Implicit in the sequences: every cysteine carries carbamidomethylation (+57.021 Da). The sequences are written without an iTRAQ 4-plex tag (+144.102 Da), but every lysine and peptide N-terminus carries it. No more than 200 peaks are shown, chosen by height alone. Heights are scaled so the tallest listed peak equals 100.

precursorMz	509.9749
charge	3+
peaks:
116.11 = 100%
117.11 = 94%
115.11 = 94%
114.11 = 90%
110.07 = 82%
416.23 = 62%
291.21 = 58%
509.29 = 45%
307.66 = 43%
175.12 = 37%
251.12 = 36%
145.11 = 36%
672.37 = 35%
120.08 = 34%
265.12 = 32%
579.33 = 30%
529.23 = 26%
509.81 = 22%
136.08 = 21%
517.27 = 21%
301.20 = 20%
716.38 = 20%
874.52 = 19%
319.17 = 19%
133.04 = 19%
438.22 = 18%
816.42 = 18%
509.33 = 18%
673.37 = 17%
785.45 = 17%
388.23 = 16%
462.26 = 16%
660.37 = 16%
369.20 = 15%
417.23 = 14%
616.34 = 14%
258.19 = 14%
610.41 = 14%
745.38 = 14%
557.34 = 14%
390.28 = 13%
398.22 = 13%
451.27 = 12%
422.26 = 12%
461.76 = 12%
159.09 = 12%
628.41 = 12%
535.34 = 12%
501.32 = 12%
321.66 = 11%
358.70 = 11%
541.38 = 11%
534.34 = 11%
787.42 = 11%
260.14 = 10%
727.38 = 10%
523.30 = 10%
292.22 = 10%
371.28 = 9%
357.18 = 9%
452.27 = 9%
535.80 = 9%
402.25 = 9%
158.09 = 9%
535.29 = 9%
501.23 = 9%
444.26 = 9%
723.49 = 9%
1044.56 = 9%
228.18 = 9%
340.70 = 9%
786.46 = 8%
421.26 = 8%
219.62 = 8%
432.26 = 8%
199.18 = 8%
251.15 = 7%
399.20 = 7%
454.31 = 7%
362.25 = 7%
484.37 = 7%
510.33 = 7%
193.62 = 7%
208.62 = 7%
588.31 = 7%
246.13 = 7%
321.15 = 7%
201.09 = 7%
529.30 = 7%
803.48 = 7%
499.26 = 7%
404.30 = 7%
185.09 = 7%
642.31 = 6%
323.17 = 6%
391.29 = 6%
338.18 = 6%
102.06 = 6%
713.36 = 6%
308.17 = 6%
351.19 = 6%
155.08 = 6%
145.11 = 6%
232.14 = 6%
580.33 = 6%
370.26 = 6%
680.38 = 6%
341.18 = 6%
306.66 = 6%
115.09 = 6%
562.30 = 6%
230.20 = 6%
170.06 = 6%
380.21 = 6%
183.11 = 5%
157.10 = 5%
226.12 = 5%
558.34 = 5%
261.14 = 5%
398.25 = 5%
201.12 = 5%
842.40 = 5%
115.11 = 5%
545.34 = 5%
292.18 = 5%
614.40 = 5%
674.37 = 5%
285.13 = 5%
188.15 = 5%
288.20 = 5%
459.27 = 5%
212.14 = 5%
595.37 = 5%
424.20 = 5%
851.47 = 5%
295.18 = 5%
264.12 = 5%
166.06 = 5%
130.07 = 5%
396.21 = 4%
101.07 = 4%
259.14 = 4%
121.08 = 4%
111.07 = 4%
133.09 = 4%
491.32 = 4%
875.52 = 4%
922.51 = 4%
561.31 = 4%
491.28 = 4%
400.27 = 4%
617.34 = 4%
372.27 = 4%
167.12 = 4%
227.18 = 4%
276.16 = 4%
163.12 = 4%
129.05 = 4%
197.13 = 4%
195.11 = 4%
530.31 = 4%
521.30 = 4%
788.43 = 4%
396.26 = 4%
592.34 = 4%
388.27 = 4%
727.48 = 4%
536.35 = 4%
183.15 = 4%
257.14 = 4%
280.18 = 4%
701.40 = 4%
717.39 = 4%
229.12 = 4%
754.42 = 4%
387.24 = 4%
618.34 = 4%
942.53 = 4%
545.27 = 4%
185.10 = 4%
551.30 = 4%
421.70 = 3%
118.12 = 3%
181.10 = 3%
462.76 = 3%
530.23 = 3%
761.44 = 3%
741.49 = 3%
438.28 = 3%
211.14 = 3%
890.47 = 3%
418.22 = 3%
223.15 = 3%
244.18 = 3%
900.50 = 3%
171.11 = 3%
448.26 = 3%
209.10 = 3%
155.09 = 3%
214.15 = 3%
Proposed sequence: ILLGSLAHQIYR
Match probability: 0.99
Calculated mass: 1526.9055 Da
Matched intensity: 35%
Bonds covered: 11 of 11
Protein: 3-hydroxyisobutyrate dehydrogenase, mitochondrial (Hibadh, Q99L13)
Protein's organism: Mus musculus
Neutral mass: 1526.903 Da
Stretches of unproven order: none
Marked peaks:
101.07 → imm. Q
110.07 → imm. H
111.07 → imm. H isotope
114.11 → reporter
115.11 → reporter
115.11 → reporter
116.11 → reporter
117.11 → reporter
118.12 → reporter isotope
136.08 → imm. Y
145.11 → intact tag
158.09 → y1-NH3
175.12 → y1
230.20 → a1
258.19 → b1
321.15 → y2-NH3
338.18 → y2
358.70 → y5^2
371.28 → b2
451.27 → y3
484.37 → b3
541.38 → b4
561.31 → y4-H2O
562.30 → y4-NH3
579.33 → y4
580.33 → y4 isotope
610.41 → b5-H2O
628.41 → b5
716.38 → y5
717.39 → y5 isotope
723.49 → b6-H2O
741.49 → b6
787.42 → y6
788.43 → y6 isotope
900.50 → y7
1044.56 → y9

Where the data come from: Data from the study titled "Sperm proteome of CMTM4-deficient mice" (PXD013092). Sample organism: Mus musculus. Sample details: material: sperm; itraq mix: Cmtm4 knockout and wild type. Digestion: trypsin. Spectra from Q Exactive.